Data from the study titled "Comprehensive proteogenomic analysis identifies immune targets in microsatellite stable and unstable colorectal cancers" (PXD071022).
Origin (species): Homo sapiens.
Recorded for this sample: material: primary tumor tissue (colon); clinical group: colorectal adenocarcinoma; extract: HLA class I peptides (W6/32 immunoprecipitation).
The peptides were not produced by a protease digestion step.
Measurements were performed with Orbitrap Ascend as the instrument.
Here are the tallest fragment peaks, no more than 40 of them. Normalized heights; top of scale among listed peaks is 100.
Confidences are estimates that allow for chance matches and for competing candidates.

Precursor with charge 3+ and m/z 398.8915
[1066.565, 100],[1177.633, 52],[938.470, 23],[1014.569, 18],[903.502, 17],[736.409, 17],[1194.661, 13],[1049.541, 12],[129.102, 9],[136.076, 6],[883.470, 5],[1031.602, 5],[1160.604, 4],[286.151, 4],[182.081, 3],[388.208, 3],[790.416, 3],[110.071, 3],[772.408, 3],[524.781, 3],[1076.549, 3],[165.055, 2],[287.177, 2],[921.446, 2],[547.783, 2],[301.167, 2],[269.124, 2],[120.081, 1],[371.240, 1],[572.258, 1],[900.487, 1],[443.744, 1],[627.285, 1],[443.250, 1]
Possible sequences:
- KKSDRRELY (very high)
Molecular formula: C51H87N17O16
Cleavages seen: 4 of 8
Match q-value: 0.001
Protein match: Vacuolar fusion protein CCZ1 homolog (CCZ1, P86791)
Position in protein: 442-450
Organism: Homo sapiens
Order not shown by the fragments: S3-D4, R5-L8
Peak labels:
[1066.565, 100] [y8],[1177.633, 52] [?],[938.470, 23] [y7],[1014.569, 18] [?],[903.502, 17] [?],[736.409, 17] [y5],[1194.661, 13] [precursor],[1049.541, 12] [y8-NH3],[129.102, 9] [b2 2+],[136.076, 6] [imm Y],[883.470, 5] [b7-NH3],[1031.602, 5] [?],[1160.604, 4] [?],[286.151, 4] [RE internal],[182.081, 3] [y1],[388.208, 3] [?],[790.416, 3] [?],[110.071, 3] [?],[772.408, 3] [?],[524.781, 3] [y8-H2O 2+],[1076.549, 3] [?],[165.055, 2] [?],[287.177, 2] [?],[921.446, 2] [y7-NH3],[547.783, 2] [?],[301.167, 2] [?],[269.124, 2] [?],[120.081, 1] [?],[371.240, 1] [?],[572.258, 1] [?],[900.487, 1] [?],[443.744, 1] [?],[627.285, 1] [?],[443.250, 1] [?]